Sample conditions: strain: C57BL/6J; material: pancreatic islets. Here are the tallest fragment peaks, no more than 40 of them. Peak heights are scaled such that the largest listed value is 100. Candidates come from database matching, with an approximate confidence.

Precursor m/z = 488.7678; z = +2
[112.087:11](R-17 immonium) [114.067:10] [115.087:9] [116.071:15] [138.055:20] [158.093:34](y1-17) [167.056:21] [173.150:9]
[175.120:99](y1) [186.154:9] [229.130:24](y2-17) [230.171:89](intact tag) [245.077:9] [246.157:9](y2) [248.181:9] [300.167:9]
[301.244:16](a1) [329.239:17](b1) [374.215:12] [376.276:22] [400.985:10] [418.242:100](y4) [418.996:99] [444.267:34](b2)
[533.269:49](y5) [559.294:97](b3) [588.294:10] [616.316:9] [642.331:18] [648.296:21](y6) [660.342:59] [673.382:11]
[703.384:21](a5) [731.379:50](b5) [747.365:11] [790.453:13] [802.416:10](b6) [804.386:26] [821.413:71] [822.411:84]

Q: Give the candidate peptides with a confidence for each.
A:
1. (tmt)-VN(deam)N(deam)ATAR, fairly confident, 95%